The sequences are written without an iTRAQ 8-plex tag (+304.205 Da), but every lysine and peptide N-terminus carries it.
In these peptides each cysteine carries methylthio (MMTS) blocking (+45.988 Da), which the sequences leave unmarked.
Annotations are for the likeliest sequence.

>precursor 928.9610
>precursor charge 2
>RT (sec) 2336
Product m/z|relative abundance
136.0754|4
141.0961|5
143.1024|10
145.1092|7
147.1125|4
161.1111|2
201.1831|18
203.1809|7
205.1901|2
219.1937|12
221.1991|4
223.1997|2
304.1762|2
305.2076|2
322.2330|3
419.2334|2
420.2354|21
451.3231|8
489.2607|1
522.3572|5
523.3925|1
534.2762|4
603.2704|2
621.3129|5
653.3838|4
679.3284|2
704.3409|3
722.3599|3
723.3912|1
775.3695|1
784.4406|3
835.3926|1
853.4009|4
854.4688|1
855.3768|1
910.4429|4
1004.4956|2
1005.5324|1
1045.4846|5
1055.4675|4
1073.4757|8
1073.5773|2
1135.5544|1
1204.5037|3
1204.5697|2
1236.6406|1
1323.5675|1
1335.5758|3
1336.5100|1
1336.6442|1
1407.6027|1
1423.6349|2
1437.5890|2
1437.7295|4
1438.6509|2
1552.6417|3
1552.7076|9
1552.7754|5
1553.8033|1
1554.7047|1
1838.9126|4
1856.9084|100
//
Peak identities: 451.3231 [y1], 522.3572 [y2], 653.3838 [y3], 784.4406 [y4], 1135.5544 [y7], 420.2354 [b1], 534.2762 [b2], 621.3129 [b3], 722.3599 [b4], 853.4009 [b5], 1073.4757 [b7], 1335.5758 [b9], 704.3409 [b4-H2O], 835.3926 [b5-H2O], 1055.4675 [b7-H2O], 1045.4846 [a7], 1856.9084 [parent], 136.0754 [imm(Y)]
Suggested sequence: DNSTMGYMMAK (prob. 99%)
Chemical formula: C64[13C]14H129N19[15N]2O24S3; Theoretical neutral mass: 1855.9092 Da; Error: -0.9 ppm; Intensity explained: 57%; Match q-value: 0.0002

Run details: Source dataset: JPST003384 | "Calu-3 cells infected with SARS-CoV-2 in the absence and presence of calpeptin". The sample was obtained from Homo sapiens. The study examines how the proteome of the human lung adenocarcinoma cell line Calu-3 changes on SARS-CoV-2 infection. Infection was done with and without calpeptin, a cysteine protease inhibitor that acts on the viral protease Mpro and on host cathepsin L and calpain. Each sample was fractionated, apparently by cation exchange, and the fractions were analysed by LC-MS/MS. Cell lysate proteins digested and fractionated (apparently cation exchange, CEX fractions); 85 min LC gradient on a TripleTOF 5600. The sample: strain: Calu-3; material: cells. The digesting enzyme was trypsin. The measurements were made on TripleTOF 5600.